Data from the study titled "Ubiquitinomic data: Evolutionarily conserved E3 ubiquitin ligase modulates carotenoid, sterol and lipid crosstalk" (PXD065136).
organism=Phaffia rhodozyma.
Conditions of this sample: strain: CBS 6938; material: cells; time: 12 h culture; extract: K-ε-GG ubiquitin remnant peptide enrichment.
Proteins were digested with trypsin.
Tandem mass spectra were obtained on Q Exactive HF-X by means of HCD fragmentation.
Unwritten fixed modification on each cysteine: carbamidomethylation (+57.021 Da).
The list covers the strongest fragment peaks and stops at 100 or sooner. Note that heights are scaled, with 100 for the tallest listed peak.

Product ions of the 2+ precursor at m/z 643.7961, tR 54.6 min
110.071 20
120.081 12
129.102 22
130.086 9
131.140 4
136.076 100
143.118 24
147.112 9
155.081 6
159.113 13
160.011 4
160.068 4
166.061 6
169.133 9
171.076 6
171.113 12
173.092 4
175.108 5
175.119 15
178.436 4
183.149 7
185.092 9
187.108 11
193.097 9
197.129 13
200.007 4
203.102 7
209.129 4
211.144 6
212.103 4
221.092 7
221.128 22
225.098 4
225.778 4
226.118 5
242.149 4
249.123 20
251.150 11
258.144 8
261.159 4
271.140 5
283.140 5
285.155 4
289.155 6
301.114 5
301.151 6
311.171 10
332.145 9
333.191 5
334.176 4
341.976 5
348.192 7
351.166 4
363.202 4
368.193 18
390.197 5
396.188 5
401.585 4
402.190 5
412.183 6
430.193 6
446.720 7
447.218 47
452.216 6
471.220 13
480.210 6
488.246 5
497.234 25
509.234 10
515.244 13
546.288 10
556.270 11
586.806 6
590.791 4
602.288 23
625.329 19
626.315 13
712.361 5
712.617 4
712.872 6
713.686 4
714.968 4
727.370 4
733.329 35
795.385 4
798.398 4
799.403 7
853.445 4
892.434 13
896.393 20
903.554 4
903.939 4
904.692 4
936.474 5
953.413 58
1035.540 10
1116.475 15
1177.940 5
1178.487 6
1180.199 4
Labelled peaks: 332.145: y3; 488.246: y4; 602.288: y5; 733.329: y6; 896.393: y7; 953.413: y8; 1116.475: y9; 171.113: b2; 334.176: b3; 471.220: y4-NH3; 143.118: a2; 402.190: int MNR; 136.076: imm Y
Likeliest peptide: GLYGYMNRPSE
Chance of being right: 0.99
Monoisotopic mass: 1285.5761 Da
Error: +1.2 ppm
Share of listed intensity explained: 31%
Cleavages seen: 7 of 10
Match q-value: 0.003
Protein match: Tryptophan synthase (A0A0F7SQ36)
Position in protein: 317-327
Observed mass: 1285.578 Da
Cleavage: one end was not made by the enzyme
Stretches of unproven order: G1-L2, P9-E11